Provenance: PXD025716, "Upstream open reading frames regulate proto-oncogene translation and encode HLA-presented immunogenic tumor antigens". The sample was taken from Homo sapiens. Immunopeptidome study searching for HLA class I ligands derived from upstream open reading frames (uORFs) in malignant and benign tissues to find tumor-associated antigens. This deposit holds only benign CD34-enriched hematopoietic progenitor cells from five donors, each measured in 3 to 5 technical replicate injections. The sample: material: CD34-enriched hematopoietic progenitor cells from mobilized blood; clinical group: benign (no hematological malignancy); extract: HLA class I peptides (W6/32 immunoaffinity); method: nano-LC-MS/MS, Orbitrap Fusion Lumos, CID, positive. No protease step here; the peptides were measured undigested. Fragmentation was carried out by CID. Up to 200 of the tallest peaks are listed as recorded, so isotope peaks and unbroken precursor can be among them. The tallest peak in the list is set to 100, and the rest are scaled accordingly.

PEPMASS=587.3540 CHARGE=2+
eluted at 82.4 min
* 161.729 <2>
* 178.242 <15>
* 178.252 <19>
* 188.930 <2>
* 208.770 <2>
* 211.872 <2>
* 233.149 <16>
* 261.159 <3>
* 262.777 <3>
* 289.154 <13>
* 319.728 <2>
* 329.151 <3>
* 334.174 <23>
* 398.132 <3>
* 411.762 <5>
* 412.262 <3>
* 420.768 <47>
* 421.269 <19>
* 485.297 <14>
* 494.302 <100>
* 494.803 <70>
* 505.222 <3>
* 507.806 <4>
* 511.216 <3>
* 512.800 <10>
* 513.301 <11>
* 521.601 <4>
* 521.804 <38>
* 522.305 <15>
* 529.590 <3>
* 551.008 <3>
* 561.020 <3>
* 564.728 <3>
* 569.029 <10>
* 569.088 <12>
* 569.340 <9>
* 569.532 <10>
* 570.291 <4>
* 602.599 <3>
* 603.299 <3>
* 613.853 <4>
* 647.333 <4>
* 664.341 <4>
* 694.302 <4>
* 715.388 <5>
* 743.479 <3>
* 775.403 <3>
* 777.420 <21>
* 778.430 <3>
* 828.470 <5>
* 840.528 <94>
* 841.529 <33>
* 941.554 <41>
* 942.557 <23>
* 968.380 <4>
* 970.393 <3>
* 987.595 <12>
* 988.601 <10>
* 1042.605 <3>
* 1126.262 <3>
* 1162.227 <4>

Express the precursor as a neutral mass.
The value is 1172.693 Da, the product of (m/z − 1.00728) and 2.

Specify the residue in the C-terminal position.
It is leucine or isoleucine (L/I).

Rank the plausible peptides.
#1 SVFPGARLLTI [99%]

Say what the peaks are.
| m/z | ion |
|---|---|
| 233.149 | y2 |
| 743.479 | y7 |
| 840.528 | y8 |
| 420.768 | y8++ |
| 987.595 | y9 |
| 494.302 | y9++ |
| 334.174 | b3 |
| 715.388 | b7 |
| 828.470 | b8 |
| 941.554 | b9 |
| 1042.605 | b10 |
| 521.804 | b10++ |
| 411.762 | y8-H2O++ |
| 485.297 | y9-H2O++ |
| 512.800 | b10-H2O++ |
| 412.262 | y8-H2O++ iso1 |
| 421.269 | y8++ iso1 |
| 494.803 | y9++ iso1 |
| 513.301 | b10-H2O++ iso1 |
| 522.305 | b10++ iso1 |
| 841.529 | y8 iso1 |
| 942.557 | b9 iso1 |
| 988.601 | y9 iso1 |

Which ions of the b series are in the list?
b3, b7, b8, b9 and b10.

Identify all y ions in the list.
y2, y7, y8 and y9.

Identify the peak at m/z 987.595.
The peak at m/z 987.595 is y9: the last 9 residues (FPGARLLTI), charge 1+.

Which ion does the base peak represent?
m/z: 494.302 | Ion: y9++ | Description: the last 9 residues (FPGARLLTI), charge 2+